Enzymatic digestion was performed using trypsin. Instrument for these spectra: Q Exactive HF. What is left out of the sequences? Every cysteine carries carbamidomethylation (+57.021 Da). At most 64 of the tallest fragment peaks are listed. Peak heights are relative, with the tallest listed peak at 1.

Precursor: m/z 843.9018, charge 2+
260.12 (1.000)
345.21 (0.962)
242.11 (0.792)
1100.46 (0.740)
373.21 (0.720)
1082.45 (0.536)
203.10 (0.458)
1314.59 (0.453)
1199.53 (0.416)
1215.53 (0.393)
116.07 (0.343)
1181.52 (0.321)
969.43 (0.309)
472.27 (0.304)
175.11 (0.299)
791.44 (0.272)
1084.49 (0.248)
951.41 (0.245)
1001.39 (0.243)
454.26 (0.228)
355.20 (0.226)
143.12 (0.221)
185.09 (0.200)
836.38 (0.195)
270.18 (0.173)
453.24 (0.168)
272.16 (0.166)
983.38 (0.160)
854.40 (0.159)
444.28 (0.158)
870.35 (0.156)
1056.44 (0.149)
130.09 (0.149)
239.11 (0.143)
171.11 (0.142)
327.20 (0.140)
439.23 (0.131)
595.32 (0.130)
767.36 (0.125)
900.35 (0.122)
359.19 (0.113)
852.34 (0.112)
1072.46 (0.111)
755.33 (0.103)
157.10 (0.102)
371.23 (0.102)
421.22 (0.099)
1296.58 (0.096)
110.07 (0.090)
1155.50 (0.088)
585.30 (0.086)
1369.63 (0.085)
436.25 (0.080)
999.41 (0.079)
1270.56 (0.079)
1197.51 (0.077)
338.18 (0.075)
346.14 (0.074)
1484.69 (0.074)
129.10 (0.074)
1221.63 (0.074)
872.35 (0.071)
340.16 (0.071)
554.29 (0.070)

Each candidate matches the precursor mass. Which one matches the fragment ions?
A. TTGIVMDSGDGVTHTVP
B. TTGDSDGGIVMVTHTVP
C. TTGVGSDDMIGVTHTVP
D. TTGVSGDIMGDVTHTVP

Answer: A, TTGIVMDSGDGVTHTVP. Matched b and y ions by option: 11 for A, 6 for B, 7 for C and 7 for D.

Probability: 0.99
Fragment assignments: {"y1": 116.07, "y4": 453.24, "y5": 554.29, "y11": 1084.49, "y12": 1215.53, "y13": 1314.59, "y15": 1484.69, "b2": 203.10, "b3": 260.12, "b4": 373.21, "b5": 472.27, "y12-H2O": 1197.51, "y13-H2O": 1296.58, "b2-H2O": 185.09, "b3-H2O": 242.11, "b4-H2O": 355.20, "b5-H2O": 454.26, "b6-H2O": 585.30, "a2": 175.11, "a4": 345.21, "a5": 444.28, "int. GV-CO": 129.10, "int. GI-CO": 143.12, "int. GV": 157.10, "int. GI": 171.11, "int. TH": 239.11, "int. GIV": 270.18, "int. TGI": 272.16, "int. VTH": 338.18, "int. THT": 340.16, "int. VMD": 346.14, "int. TGIV": 371.23, "int. VTHT": 439.23, "imm. H": 110.07}